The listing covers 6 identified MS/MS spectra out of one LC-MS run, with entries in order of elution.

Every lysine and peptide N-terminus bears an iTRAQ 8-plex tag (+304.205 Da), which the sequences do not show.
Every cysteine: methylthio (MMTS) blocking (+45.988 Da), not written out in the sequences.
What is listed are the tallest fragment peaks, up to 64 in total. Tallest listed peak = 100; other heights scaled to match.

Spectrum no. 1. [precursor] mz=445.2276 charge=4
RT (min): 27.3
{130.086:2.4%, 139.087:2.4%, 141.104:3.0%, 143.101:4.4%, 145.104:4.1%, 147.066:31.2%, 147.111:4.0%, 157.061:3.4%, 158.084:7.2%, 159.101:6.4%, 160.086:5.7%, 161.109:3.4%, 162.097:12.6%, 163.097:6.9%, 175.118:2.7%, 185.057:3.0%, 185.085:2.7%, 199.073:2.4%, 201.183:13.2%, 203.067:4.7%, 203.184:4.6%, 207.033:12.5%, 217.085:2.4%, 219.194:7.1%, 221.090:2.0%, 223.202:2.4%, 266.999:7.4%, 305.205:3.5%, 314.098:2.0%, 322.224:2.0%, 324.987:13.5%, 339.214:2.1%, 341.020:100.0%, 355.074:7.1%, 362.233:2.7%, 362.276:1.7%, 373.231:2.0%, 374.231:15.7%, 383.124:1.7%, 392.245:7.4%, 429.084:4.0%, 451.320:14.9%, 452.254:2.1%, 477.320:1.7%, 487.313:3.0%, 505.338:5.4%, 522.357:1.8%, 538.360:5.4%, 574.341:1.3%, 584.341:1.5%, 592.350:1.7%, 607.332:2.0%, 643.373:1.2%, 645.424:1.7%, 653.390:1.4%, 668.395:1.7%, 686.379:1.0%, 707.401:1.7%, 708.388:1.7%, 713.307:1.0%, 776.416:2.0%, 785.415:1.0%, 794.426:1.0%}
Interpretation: SLSDSESDDSK
Conf.: 90%
Next best: nothing close
Calculated mass: 1776.8839 Da
Share of listed intensity explained: 12%
From protein: Chromobox protein homolog 3 (CBX3, Q13185)
Assignments:
{130.086:2.4% unknown, 139.087:2.4% unknown, 141.104:3.0% unknown, 143.101:4.4% unknown, 145.104:4.1% unknown, 147.066:31.2% unknown, 147.111:4.0% unknown, 157.061:3.4% unknown, 158.084:7.2% unknown, 159.101:6.4% unknown, 160.086:5.7% unknown, 161.109:3.4% unknown, 162.097:12.6% unknown, 163.097:6.9% unknown, 175.118:2.7% unknown, 185.057:3.0% unknown, 185.085:2.7% unknown, 199.073:2.4% unknown, 201.183:13.2% unknown, 203.067:4.7% unknown, 203.184:4.6% unknown, 207.033:12.5% unknown, 217.085:2.4% unknown, 219.194:7.1% unknown, 221.090:2.0% unknown, 223.202:2.4% unknown, 266.999:7.4% unknown, 305.205:3.5% unknown, 314.098:2.0% unknown, 322.224:2.0% unknown, 324.987:13.5% unknown, 339.214:2.1% unknown, 341.020:100.0% unknown, 355.074:7.1% unknown, 362.233:2.7% unknown, 362.276:1.7% unknown, 373.231:2.0% unknown, 374.231:15.7% unknown, 383.124:1.7% unknown, 392.245:7.4% b1, 429.084:4.0% unknown, 451.320:14.9% y1, 452.254:2.1% unknown, 477.320:1.7% unknown, 487.313:3.0% b2-H2O, 505.338:5.4% b2, 522.357:1.8% unknown, 538.360:5.4% y2, 574.341:1.3% b3-H2O, 584.341:1.5% unknown, 592.350:1.7% b3, 607.332:2.0% unknown, 643.373:1.2% unknown, 645.424:1.7% unknown, 653.390:1.4% y3, 668.395:1.7% unknown, 686.379:1.0% unknown, 707.401:1.7% b4, 708.388:1.7% unknown, 713.307:1.0% unknown, 776.416:2.0% b5-H2O, 785.415:1.0% unknown, 794.426:1.0% b5}

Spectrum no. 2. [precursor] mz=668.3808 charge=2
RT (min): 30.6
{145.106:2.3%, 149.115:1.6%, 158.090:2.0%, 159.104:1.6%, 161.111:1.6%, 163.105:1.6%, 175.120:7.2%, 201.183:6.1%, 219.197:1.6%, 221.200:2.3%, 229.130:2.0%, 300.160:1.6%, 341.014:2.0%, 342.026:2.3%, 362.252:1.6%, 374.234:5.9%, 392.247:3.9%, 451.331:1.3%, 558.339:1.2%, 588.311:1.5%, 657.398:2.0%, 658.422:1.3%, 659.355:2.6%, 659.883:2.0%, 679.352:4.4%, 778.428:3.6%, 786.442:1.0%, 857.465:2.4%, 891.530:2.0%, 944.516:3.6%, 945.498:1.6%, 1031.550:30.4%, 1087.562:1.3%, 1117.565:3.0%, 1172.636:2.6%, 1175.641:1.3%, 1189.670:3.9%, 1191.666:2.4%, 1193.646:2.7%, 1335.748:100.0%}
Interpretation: SSAEVIAQAR
Conf.: 90%
Next best: nothing close
Calculated mass: 1334.7461 Da
Share of listed intensity explained: 58%
From protein: Dihydropyrimidinase-related protein 2 (DPYSL2, Q16555)
Assignments:
{145.106:2.3% unknown, 149.115:1.6% unknown, 158.090:2.0% y1-NH3, 159.104:1.6% unknown, 161.111:1.6% unknown, 163.105:1.6% unknown, 175.120:7.2% y1, 201.183:6.1% unknown, 219.197:1.6% unknown, 221.200:2.3% unknown, 229.130:2.0% y2-NH3, 300.160:1.6% unknown, 341.014:2.0% unknown, 342.026:2.3% unknown, 362.252:1.6% unknown, 374.234:5.9% unknown, 392.247:3.9% b1, 451.331:1.3% unknown, 558.339:1.2% y5, 588.311:1.5% unknown, 657.398:2.0% y6, 658.422:1.3% unknown, 659.355:2.6% unknown, 659.883:2.0% unknown, 679.352:4.4% b4, 778.428:3.6% b5, 786.442:1.0% y7, 857.465:2.4% unknown, 891.530:2.0% unknown, 944.516:3.6% y9, 945.498:1.6% unknown, 1031.550:30.4% unknown, 1087.562:1.3% unknown, 1117.565:3.0% unknown, 1172.636:2.6% unknown, 1175.641:1.3% unknown, 1189.670:3.9% unknown, 1191.666:2.4% unknown, 1193.646:2.7% unknown, 1335.748:100.0% p}

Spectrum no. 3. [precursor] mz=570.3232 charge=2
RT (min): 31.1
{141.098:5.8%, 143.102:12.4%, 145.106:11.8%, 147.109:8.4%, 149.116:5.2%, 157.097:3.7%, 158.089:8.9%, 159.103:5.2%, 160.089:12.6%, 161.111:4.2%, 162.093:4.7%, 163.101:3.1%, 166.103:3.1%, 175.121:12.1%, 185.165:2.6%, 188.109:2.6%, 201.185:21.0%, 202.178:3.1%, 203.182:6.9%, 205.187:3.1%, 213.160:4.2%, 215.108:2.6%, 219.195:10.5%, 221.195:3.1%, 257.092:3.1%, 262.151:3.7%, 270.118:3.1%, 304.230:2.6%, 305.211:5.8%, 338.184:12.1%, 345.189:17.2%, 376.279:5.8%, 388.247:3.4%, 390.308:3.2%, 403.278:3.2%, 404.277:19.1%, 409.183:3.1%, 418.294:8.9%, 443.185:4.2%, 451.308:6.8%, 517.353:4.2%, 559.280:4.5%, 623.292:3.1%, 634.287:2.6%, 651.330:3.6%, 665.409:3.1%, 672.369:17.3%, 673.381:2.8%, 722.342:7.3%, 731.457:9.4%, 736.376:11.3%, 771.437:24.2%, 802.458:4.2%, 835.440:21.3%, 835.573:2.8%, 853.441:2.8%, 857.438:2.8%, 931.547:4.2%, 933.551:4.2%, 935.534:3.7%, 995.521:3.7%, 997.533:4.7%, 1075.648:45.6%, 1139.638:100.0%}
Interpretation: VLVDM(+15.99)SR
Conf.: 90%
Next best: nothing close
Calculated mass: 1138.6323 Da
Share of listed intensity explained: 40%
From protein: T-complex protein 1 subunit beta (CCT2, P78371)
Assignments:
{141.098:5.8% unknown, 143.102:12.4% unknown, 145.106:11.8% unknown, 147.109:8.4% unknown, 149.116:5.2% unknown, 157.097:3.7% unknown, 158.089:8.9% y1-NH3, 159.103:5.2% unknown, 160.089:12.6% unknown, 161.111:4.2% unknown, 162.093:4.7% unknown, 163.101:3.1% unknown, 166.103:3.1% unknown, 175.121:12.1% y1, 185.165:2.6% unknown, 188.109:2.6% unknown, 201.185:21.0% unknown, 202.178:3.1% unknown, 203.182:6.9% unknown, 205.187:3.1% unknown, 213.160:4.2% unknown, 215.108:2.6% unknown, 219.195:10.5% unknown, 221.195:3.1% unknown, 257.092:3.1% unknown, 262.151:3.7% y2, 270.118:3.1% unknown, 304.230:2.6% unknown, 305.211:5.8% cleaved tag, 338.184:12.1% unknown, 345.189:17.2% y3-CH4SO, 376.279:5.8% a1, 388.247:3.4% unknown, 390.308:3.2% unknown, 403.278:3.2% unknown, 404.277:19.1% b1, 409.183:3.1% y3, 418.294:8.9% unknown, 443.185:4.2% unknown, 451.308:6.8% unknown, 517.353:4.2% unknown, 559.280:4.5% y5-CH4SO, 623.292:3.1% y5, 634.287:2.6% unknown, 651.330:3.6% unknown, 665.409:3.1% unknown, 672.369:17.3% y6-CH4SO, 673.381:2.8% unknown, 722.342:7.3% unknown, 731.457:9.4% b4, 736.376:11.3% y6, 771.437:24.2% unknown, 802.458:4.2% unknown, 835.440:21.3% unknown, 835.573:2.8% unknown, 853.441:2.8% unknown, 857.438:2.8% unknown, 931.547:4.2% unknown, 933.551:4.2% unknown, 935.534:3.7% unknown, 995.521:3.7% unknown, 997.533:4.7% unknown, 1075.648:45.6% unknown, 1139.638:100.0% p}

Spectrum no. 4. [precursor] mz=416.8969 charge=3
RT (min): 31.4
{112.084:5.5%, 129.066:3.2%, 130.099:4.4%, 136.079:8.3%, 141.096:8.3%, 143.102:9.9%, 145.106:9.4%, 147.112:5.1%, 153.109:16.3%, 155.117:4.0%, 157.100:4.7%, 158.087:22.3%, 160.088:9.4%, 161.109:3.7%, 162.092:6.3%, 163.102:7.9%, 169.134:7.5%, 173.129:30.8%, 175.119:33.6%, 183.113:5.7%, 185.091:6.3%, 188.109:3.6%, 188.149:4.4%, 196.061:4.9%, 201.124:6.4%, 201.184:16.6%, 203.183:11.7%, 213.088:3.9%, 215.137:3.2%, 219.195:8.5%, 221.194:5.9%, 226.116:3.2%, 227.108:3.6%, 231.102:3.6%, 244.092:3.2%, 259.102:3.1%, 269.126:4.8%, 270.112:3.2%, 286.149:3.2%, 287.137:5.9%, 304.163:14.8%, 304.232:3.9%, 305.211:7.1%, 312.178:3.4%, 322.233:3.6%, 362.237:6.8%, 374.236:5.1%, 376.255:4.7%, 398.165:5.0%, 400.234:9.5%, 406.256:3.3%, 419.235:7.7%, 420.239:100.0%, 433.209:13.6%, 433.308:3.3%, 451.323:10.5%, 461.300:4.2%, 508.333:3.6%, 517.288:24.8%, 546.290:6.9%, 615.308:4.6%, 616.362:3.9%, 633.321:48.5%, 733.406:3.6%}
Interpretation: DPVSIEER
Conf.: 99%
Next best: nothing close
Calculated mass: 1247.6664 Da
Share of listed intensity explained: 50%
From protein: Eukaryotic translation initiation factor 3 subunit B (EIF3B, P55884)
Assignments:
{112.084:5.5% unknown, 129.066:3.2% unknown, 130.099:4.4% unknown, 136.079:8.3% unknown, 141.096:8.3% unknown, 143.102:9.9% unknown, 145.106:9.4% unknown, 147.112:5.1% unknown, 153.109:16.3% unknown, 155.117:4.0% unknown, 157.100:4.7% unknown, 158.087:22.3% unknown, 160.088:9.4% unknown, 161.109:3.7% unknown, 162.092:6.3% unknown, 163.102:7.9% unknown, 169.134:7.5% unknown, 173.129:30.8% int(SI-CO), 175.119:33.6% y1, 183.113:5.7% int(SI-H2O), 185.091:6.3% unknown, 188.109:3.6% unknown, 188.149:4.4% unknown, 196.061:4.9% unknown, 201.124:6.4% int(SI), 201.184:16.6% unknown, 203.183:11.7% unknown, 213.088:3.9% unknown, 215.137:3.2% unknown, 219.195:8.5% unknown, 221.194:5.9% unknown, 226.116:3.2% unknown, 227.108:3.6% unknown, 231.102:3.6% unknown, 244.092:3.2% unknown, 259.102:3.1% unknown, 269.126:4.8% unknown, 270.112:3.2% unknown, 286.149:3.2% y2-H2O, 287.137:5.9% y2-NH3, 304.163:14.8% y2, 304.232:3.9% unknown, 305.211:7.1% cleaved tag, 312.178:3.4% unknown, 322.233:3.6% unknown, 362.237:6.8% unknown, 374.236:5.1% unknown, 376.255:4.7% unknown, 398.165:5.0% unknown, 400.234:9.5% unknown, 406.256:3.3% unknown, 419.235:7.7% unknown, 420.239:100.0% b1, 433.209:13.6% y3, 433.308:3.3% unknown, 451.323:10.5% unknown, 461.300:4.2% unknown, 508.333:3.6% unknown, 517.288:24.8% b2, 546.290:6.9% y4, 615.308:4.6% y5-H2O, 616.362:3.9% b3, 633.321:48.5% y5, 733.406:3.6% unknown}

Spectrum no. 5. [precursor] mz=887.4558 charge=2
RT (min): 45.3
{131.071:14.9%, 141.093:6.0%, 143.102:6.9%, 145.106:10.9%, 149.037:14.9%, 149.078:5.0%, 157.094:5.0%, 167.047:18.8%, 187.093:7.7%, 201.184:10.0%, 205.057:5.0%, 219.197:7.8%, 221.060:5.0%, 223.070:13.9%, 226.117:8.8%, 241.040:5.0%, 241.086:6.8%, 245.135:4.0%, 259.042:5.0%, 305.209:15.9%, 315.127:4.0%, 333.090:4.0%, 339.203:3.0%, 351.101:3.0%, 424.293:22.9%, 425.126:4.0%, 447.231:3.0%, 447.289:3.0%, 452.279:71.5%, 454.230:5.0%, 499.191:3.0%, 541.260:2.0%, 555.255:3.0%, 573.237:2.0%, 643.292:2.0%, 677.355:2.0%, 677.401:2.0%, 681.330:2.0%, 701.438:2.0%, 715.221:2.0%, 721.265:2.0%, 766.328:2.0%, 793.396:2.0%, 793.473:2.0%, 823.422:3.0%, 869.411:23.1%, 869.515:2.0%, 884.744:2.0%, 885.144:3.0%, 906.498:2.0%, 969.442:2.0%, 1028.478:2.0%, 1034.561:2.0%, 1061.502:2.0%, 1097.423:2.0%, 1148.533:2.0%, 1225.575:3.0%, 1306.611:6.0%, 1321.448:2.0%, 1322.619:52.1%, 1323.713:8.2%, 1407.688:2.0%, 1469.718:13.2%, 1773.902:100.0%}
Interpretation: FPQLDSTSFANSR
Conf.: 99%
Next best: nothing close
Calculated mass: 1772.9000 Da
Share of listed intensity explained: 51%
From protein: Fatty acid synthase (FASN, P49327)
Assignments:
{131.071:14.9% unknown, 141.093:6.0% unknown, 143.102:6.9% unknown, 145.106:10.9% unknown, 149.037:14.9% unknown, 149.078:5.0% unknown, 157.094:5.0% unknown, 167.047:18.8% unknown, 187.093:7.7% unknown, 201.184:10.0% unknown, 205.057:5.0% unknown, 219.197:7.8% unknown, 221.060:5.0% unknown, 223.070:13.9% unknown, 226.117:8.8% unknown, 241.040:5.0% unknown, 241.086:6.8% unknown, 245.135:4.0% unknown, 259.042:5.0% unknown, 305.209:15.9% unknown, 315.127:4.0% unknown, 333.090:4.0% unknown, 339.203:3.0% int(PQL), 351.101:3.0% unknown, 424.293:22.9% a1, 425.126:4.0% unknown, 447.231:3.0% y4, 447.289:3.0% unknown, 452.279:71.5% b1, 454.230:5.0% int(PQLD), 499.191:3.0% unknown, 541.260:2.0% int(PQLDS), 555.255:3.0% unknown, 573.237:2.0% unknown, 643.292:2.0% unknown, 677.355:2.0% unknown, 677.401:2.0% b3, 681.330:2.0% y6, 701.438:2.0% unknown, 715.221:2.0% unknown, 721.265:2.0% unknown, 766.328:2.0% unknown, 793.396:2.0% unknown, 793.473:2.0% unknown, 823.422:3.0% unknown, 869.411:23.1% y8, 869.515:2.0% unknown, 884.744:2.0% unknown, 885.144:3.0% unknown, 906.498:2.0% unknown, 969.442:2.0% unknown, 1028.478:2.0% unknown, 1034.561:2.0% unknown, 1061.502:2.0% unknown, 1097.423:2.0% unknown, 1148.533:2.0% unknown, 1225.575:3.0% y11, 1306.611:6.0% unknown, 1321.448:2.0% unknown, 1322.619:52.1% y12, 1323.713:8.2% unknown, 1407.688:2.0% unknown, 1469.718:13.2% unknown, 1773.902:100.0% p}

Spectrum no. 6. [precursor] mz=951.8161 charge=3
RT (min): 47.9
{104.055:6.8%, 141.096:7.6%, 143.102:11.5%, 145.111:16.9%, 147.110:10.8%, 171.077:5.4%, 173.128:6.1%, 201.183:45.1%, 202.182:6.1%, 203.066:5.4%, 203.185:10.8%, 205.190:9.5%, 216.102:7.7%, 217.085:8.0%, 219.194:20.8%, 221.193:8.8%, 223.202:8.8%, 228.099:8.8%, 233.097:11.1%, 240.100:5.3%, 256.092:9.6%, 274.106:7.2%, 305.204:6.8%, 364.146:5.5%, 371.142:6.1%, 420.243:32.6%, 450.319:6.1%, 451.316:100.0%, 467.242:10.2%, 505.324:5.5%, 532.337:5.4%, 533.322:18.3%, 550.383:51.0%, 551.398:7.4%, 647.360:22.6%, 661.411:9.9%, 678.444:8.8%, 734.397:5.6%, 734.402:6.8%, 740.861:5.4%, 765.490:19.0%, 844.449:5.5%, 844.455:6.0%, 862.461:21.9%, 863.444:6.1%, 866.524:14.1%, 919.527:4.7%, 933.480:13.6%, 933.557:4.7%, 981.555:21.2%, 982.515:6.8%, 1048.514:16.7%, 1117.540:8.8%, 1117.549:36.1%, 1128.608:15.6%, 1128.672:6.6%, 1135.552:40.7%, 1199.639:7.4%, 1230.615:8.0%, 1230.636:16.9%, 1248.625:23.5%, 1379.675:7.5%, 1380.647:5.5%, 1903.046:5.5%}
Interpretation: DLNSQADSLMTSSAFDTSQVK
Conf.: 99%
Next best: nothing close
Calculated mass: 2852.4323 Da
Share of listed intensity explained: 58%
From protein: Spectrin alpha chain, non-erythrocytic 1 (SPTAN1, Q13813)
Assignments:
{104.055:6.8% immonium M, 141.096:7.6% unknown, 143.102:11.5% unknown, 145.111:16.9% unknown, 147.110:10.8% unknown, 171.077:5.4% unknown, 173.128:6.1% unknown, 201.183:45.1% unknown, 202.182:6.1% unknown, 203.066:5.4% int(DS), 203.185:10.8% unknown, 205.190:9.5% unknown, 216.102:7.7% unknown, 217.085:8.0% unknown, 219.194:20.8% unknown, 221.193:8.8% unknown, 223.202:8.8% unknown, 228.099:8.8% unknown, 233.097:11.1% int(MT), 240.100:5.3% unknown, 256.092:9.6% unknown, 274.106:7.2% unknown, 305.204:6.8% unknown, 364.146:5.5% unknown, 371.142:6.1% unknown, 420.243:32.6% b1, 450.319:6.1% unknown, 451.316:100.0% y1, 467.242:10.2% unknown, 505.324:5.5% a2, 532.337:5.4% unknown, 533.322:18.3% b2, 550.383:51.0% y2, 551.398:7.4% unknown, 647.360:22.6% b3, 661.411:9.9% y3-NH3, 678.444:8.8% y3, 734.397:5.6% b4, 734.402:6.8% unknown, 740.861:5.4% unknown, 765.490:19.0% y4, 844.449:5.5% b5-H2O, 844.455:6.0% unknown, 862.461:21.9% b5, 863.444:6.1% unknown, 866.524:14.1% y5, 919.527:4.7% unknown, 933.480:13.6% b6, 933.557:4.7% unknown, 981.555:21.2% y6, 982.515:6.8% unknown, 1048.514:16.7% b7, 1117.540:8.8% b8-H2O, 1117.549:36.1% unknown, 1128.608:15.6% y7, 1128.672:6.6% unknown, 1135.552:40.7% b8, 1199.639:7.4% y8, 1230.615:8.0% unknown, 1230.636:16.9% b9-H2O, 1248.625:23.5% b9, 1379.675:7.5% b10, 1380.647:5.5% unknown, 1903.046:5.5% unknown}

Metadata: The sample under study is from Homo sapiens. Experimental condition: strain: Calu-3; material: cells. Proteins were proteolysed with trypsin. Run on TripleTOF 5600.